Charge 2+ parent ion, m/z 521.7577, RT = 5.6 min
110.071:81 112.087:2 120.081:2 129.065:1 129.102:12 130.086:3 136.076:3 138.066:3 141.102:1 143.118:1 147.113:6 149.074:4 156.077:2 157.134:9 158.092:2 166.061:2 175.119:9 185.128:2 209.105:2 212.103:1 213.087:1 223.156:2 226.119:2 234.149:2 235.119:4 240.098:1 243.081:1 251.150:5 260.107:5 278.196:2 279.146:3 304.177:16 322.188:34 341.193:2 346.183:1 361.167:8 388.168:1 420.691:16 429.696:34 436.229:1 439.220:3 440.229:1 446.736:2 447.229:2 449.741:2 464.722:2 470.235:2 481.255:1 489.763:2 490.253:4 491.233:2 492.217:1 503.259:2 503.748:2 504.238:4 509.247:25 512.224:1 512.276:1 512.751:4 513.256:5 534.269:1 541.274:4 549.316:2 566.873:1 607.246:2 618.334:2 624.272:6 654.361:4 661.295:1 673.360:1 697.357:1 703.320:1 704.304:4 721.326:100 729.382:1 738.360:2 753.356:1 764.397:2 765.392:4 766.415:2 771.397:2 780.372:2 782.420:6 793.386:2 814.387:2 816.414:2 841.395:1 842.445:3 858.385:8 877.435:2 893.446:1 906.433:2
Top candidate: AIHPDYGNR (confident)
Molecular formula: C45H67N15O14; Monoisotopic mass: 1041.4992 Da; Cleavages seen: 6 of 8; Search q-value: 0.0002; Measured neutral mass: 1041.501 Da
Assignments: 110.071 = imm. H; 112.087 = imm. R-NH3; 136.076 = imm. Y; 157.134 = a2; 158.092 = y1-NH3; 175.119 = y1; 185.128 = b2; 213.087 = internal PD; 223.156 = internal IH-CO; 235.119 = internal HP; 251.150 = internal IH; 304.177 = b3-H2O; 322.188 = b3; 346.183 = y3; 361.167 = y6++; 420.691 = y7-H2O++; 429.696 = y7++; 491.233 = y4-H2O; 492.217 = y4-NH3; 509.247 = y4; 512.751 = precursor-H2O++; 513.256 = precursor-H2O++ M+1; 534.269 = b5; 607.246 = y5-NH3; 624.272 = y5; 703.320 = y6-H2O; 704.304 = y6-NH3; 721.326 = y6; 858.385 = y7

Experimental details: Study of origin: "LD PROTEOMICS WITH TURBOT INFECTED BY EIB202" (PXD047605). The origin of the sample is Scophthalmus maximus. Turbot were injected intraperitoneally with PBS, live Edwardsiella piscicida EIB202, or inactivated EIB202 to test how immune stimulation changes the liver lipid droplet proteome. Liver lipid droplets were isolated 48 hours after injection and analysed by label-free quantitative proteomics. Experimental condition: material: liver lipid droplets; time: 48 hours post-injection; treatment: PBS injection (control). Proteins were proteolysed with trypsin. MS2 spectra: HCD, acquired on Q Exactive HF.